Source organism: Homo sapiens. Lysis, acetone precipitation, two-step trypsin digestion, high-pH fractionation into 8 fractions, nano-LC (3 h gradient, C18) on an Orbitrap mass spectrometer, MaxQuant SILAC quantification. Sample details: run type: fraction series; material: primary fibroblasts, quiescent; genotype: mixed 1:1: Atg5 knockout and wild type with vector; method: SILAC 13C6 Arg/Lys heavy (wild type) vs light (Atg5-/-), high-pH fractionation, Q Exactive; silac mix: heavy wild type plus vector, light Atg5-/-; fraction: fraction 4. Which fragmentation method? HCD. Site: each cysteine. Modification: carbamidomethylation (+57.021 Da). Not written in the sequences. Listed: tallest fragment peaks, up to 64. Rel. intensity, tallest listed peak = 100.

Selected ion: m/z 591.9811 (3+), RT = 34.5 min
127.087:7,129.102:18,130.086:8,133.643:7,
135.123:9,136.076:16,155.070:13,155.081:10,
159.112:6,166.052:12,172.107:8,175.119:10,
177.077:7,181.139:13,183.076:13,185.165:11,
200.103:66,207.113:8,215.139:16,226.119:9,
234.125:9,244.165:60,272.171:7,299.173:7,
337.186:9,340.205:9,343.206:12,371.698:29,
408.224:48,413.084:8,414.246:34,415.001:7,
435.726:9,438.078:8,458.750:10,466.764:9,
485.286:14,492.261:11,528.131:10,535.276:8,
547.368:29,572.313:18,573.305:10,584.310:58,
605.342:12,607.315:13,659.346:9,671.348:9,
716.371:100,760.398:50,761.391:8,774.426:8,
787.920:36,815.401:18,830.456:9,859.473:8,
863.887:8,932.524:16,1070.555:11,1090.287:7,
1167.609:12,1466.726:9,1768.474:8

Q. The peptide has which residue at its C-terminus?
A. R, arginine.

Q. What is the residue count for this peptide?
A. 20 amino acid residues.

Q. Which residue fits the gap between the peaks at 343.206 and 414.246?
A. Gap 71.040: alanine (A), residue mass 71.037.

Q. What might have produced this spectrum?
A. AQPPAAAPPSAVGSSAAAPR (very strong, 99%)

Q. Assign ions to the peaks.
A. 172.107 is y3++, 175.119 is y1, 183.076 is b2-NH3, 200.103 is b2, 226.119 is int QP, 272.171 is y2, 337.186 is int PPAA, 343.206 is y3, 408.224 is y9++, 414.246 is y4, 485.286 is y5, 572.313 is y6, 584.310 is y13++, 607.315 is b7, 659.346 is y7, 716.371 is y8, 787.920 is y18++, 1070.555 is y12, 1167.609 is y13

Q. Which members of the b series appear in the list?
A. b2 and b7.